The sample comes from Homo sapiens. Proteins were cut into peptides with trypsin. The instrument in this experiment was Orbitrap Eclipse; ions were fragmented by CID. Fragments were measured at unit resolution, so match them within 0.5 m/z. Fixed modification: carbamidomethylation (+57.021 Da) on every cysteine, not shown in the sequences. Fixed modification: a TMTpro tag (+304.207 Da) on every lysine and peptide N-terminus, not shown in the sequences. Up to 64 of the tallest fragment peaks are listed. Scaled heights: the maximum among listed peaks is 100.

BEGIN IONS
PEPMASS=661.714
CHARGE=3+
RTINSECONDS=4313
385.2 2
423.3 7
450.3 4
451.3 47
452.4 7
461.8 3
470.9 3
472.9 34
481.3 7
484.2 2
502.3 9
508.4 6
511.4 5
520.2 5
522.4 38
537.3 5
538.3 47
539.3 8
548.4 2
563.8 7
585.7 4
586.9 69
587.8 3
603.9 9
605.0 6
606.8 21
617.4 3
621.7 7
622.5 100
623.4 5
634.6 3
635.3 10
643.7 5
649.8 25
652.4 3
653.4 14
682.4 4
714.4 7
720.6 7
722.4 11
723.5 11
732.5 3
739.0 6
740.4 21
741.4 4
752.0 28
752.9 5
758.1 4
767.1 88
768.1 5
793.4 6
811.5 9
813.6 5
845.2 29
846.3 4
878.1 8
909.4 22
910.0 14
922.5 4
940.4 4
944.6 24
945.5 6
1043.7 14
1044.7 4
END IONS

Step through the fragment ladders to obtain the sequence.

Since the precursor at m/z 661.714 has charge 3+, its neutral mass is 1982.120 Da.

The y ladder begins at 19.018 (water plus a proton) and is read from the C-terminus:
y1 451.3: +432.3 = K(+304.21)
y2 538.3: +87.0 = S
y3 653.4: +115.1 = D
y4 740.4: +87.0 = S
y5 811.5: +71.1 = A
y6 940.4: +128.9 = E
MH+ minus the last y ion: 1042.7 = a gap of unknown composition

b series, read from the N-terminus, beginning at a proton (1.007):
b ion 617.4: +616.4 = tentatively R + R, after taking off the terminal +304.21
b ion 732.5: +115.1 = D
b ion 944.6: +212.1 = a mass that would fit D + P, or L/I + V
b ion 1043.7: +99.1 = V

These singly charged ions give only part of the sequence: {616.4}D{212.1}VEASDSK.

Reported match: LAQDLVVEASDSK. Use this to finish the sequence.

616.4: (tmtpro)-LAQ, 616.387 by calculation
212.1: LV, 212.152 by calculation
Whole peptide: calculated 1982.118 Da, measured 1982.120.

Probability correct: 0.99
Ion assignments:
| m/z | ion |
|---|---|
| 622.5 | b9 2+ |
| 767.1 | b12 2+ |
| 586.9 | b8 2+ |
| 451.3 | y1 |
| 538.3 | y2 |
| 522.4 | b7 2+ |
| 472.9 | b6 2+ |
| 944.6 | b6 |
| 740.4 | y4 |
| 1043.7 | b7 |
| 653.4 | y3 |
| 723.5 | b11 2+ |
| 722.4 | y4-H2O |
| 635.3 | y3-H2O |
| 811.5 | y5 |
| 539.3 | y2 iso1 |
| 452.4 | y1 iso1 |
| 945.5 | b6 iso1 |
| 793.4 | y5-H2O |
| 1044.7 | b7 iso1 |
| 940.4 | y6 |
| 741.4 | y4 iso1 |
| 732.5 | b4 |
| 617.4 | b3 |
| 470.9 | y6 2+ |